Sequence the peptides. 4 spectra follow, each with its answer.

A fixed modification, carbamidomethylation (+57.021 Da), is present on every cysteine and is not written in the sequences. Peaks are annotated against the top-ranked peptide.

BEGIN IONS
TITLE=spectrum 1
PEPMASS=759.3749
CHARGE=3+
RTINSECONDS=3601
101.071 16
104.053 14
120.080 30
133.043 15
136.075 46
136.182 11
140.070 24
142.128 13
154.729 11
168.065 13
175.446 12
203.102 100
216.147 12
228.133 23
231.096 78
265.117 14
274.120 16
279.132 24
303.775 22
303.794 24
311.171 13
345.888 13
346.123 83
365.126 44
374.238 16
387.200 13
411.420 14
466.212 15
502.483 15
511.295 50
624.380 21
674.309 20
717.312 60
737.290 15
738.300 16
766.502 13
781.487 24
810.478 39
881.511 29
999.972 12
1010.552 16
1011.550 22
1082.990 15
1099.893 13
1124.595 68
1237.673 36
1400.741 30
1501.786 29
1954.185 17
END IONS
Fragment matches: 374.238 y3 +NLK, 511.295 y4 +H, 624.380 y5 +I, 810.478 y7 +SV, 881.511 y8 +A, 1010.552 y9 +E, 1124.595 y10 +N, 1237.673 y11 +L, 1400.741 y12 +Y, 1501.786 y13 +T, 231.096 b2 +TE, 346.123 b3 +D, 999.972 b18-H2O(2+), 203.102 a2, 228.133 NL internal, 265.117 TY internal, 104.053 imm(M), 136.075 imm(Y)
Interpretation: TEDMANLTYLNEASVIHNLK (prob. 99%)

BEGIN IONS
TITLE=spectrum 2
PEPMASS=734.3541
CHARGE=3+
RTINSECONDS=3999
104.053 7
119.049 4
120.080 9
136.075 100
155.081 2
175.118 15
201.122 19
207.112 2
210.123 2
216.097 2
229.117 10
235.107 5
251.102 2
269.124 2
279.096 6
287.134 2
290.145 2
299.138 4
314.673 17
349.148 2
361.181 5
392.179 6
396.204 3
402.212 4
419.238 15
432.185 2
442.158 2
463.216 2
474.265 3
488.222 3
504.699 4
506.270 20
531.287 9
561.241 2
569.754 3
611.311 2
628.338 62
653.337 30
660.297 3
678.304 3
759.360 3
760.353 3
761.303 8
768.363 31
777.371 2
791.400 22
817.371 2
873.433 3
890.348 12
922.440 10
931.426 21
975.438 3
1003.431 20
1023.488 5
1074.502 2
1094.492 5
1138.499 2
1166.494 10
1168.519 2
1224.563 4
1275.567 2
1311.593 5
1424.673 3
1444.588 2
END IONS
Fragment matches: 175.118 y1 +R, 290.145 y2 +D, 361.181 y3 +A, 474.265 y4 +I, 531.287 y5 +G, 628.338 y6 +P, 314.673 y6(2+), 791.400 y7 +Y, 396.204 y7(2+), 922.440 y8 +M, 1023.488 y9 +T, 1224.563 y12 +GGS, 1311.593 y13 +S, 1424.673 y14 +L, 229.117 b2 +DL, 392.179 b3 +Y, 463.216 b4 +A, 678.304 b6 +NT, 777.371 b7 +V, 611.311 y6-NH3, 660.297 b6-H2O, 759.360 b7-H2O, 760.353 b7-NH3, 873.433 b8-NH3, 1074.502 b11-NH3, 201.122 a2, 155.081 PG internal, 207.112 YA-CO internal, 216.097 NT internal, 235.107 YA internal, 269.124 ANT-H2O internal, 287.134 ANT internal, 349.148 YAN internal, 104.053 imm(M), 136.075 imm(Y)
Interpretation: DLYANTVLSGGSTMYPGIADR (prob. 99%)

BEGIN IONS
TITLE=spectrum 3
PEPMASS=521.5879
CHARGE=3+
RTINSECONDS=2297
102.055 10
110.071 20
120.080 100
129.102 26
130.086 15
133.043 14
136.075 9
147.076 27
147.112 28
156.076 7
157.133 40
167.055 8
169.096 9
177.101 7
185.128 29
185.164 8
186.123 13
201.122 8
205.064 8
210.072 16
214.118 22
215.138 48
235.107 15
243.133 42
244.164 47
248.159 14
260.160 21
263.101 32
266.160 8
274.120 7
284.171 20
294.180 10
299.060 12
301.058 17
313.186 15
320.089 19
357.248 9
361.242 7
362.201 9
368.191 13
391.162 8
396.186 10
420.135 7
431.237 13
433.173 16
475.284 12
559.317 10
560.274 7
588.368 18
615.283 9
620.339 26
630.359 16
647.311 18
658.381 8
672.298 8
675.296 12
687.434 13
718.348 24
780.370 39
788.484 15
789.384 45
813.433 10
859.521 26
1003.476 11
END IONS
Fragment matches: 147.112 y1 +K, 284.171 y2 +H, 431.237 y3 +F, 647.311 y5 +SE, 718.348 y6 +A, 789.384 y7 +A, 243.133 b2 +IE, 560.274 b5 +IGM[Oxidation], 675.296 b6 +D, 1003.476 b10, 129.102 y1-H2O, 130.086 y1-NH3, 266.160 y2-H2O, 215.138 a2, 320.089 GM[Oxidation]D internal, 433.173 IGM[Oxidation]D internal, 102.055 imm(E), 110.071 imm(H), 120.080 imm(F)
Interpretation: IEIGM[Oxidation]DVAASEFHK (prob. 99%)

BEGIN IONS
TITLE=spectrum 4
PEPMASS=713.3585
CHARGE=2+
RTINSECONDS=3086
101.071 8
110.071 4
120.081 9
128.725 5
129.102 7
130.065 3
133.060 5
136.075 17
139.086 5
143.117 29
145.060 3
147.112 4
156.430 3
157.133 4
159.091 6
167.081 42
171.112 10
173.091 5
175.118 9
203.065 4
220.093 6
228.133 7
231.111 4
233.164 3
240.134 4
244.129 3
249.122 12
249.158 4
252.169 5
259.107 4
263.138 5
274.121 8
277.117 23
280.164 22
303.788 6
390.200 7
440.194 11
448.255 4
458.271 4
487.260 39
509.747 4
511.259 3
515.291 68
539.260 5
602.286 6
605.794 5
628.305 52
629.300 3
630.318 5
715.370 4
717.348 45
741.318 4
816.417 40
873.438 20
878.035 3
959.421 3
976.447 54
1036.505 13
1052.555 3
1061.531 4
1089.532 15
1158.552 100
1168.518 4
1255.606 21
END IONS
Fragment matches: 175.118 y1 +R, 487.260 y4 +PNT, 602.286 y5 +D, 715.370 y6 +L, 816.417 y7 +T, 873.438 y8 +G, 277.117 b2 +EF, 390.200 b3 +L, 509.747 y9-H2O(2+), 259.107 b2-H2O, 249.122 a2, 120.081 imm(F), 136.075 imm(Y)
Interpretation: EFLYGTLDPNTR (prob. 90%)

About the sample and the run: Taxon: Actinia fragacea. Cleavage enzyme: trypsin. Fragment spectra were generated by HCD and measured on Q Exactive HF.